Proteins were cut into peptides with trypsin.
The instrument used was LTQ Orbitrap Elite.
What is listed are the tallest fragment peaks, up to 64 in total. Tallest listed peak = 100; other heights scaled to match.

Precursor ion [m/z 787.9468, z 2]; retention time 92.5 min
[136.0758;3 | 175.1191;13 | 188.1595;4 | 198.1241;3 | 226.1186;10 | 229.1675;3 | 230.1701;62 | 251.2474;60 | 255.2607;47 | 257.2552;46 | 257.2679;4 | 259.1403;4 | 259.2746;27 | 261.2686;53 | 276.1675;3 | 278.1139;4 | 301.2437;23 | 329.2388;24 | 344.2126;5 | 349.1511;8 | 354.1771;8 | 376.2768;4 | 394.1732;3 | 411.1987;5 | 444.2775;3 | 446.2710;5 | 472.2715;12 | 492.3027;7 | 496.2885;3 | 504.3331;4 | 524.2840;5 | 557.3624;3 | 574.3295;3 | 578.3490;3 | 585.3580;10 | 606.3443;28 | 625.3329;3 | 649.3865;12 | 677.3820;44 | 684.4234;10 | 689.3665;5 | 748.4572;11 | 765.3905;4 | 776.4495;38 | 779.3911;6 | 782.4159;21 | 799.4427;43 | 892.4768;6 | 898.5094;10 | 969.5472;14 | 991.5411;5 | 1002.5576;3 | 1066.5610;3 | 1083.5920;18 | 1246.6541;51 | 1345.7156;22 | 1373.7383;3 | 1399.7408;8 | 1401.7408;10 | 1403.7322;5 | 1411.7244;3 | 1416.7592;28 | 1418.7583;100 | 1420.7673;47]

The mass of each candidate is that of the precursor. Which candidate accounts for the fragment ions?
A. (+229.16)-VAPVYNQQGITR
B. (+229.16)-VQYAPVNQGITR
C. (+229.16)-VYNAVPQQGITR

(+229.16)-VYNAVPQQGITR, choice C.

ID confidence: 99%
Explained peaks: imm(Y) (136.0758); y1 (175.1191); whole tag (230.1701); y2-NH3 (259.1403); y2 (276.1675); a1 (301.2437); b1 (329.2388); int YNA (349.1511); int PQQ (354.1771); int PQQG (411.1987); y4 (446.2710); b2 (492.3027); int PQQGI (524.2840); y5 (574.3295); a3 (578.3490); b3 (606.3443); int PQQGIT (625.3329); a4 (649.3865); b4 (677.3820); a5 (748.4572); b5 (776.4495); y7-NH3 (782.4159); y7 (799.4427); y8 (898.5094); y9 (969.5472); y10-NH3 (1066.5610); y10 (1083.5920); y11 (1246.6541)